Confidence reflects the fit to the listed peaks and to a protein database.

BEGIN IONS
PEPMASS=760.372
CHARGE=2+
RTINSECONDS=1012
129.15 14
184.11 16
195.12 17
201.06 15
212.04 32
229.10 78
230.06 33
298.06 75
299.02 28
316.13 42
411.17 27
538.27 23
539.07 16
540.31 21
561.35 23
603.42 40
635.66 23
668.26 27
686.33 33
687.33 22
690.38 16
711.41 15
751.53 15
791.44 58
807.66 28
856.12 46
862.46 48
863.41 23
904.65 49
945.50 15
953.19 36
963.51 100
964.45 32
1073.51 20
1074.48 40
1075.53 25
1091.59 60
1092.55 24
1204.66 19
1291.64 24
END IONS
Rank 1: NNSLQTATENTQAK, secure
Monoisotopic mass: 1518.7274 Da
Explained intensity: 61%
Protein match: peptidylprolyl isomerase (Fkbp15, B2RQ18)
Position in protein: 615-628
Observed mass: 1518.729 Da
Annotation: y1-H2O at 129.15, a2 or y2-NH3 at 201.06, b2-NH3 at 212.04, b2 at 229.10, b3-H2O at 298.06, b3 at 316.13, b4-H2O at 411.17, b5-NH3 at 540.31, y5 at 561.35, y6 at 690.38, b7-H2O at 711.41, parent-H2O 2+ at 751.53, y7 at 791.44, y8 at 862.46, y8 isotope at 863.41, y9-H2O at 945.50, y9 at 963.51, y9 isotope at 964.45, b10 at 1073.51, y10 at 1091.59, y10 isotope at 1092.55, y11 at 1204.66, y12 at 1291.64

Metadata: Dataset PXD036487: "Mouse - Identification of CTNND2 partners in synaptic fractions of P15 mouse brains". Sample origin: Mus musculus. Sample details: strain: Swiss; material: brain synaptic membrane fraction; time: postnatal day 15. Digestion was done with trypsin. The measurements used Orbitrap Fusion as the mass spectrometer and HCD for fragmentation. The fragment scans are low resolution (about ±0.5 m/z).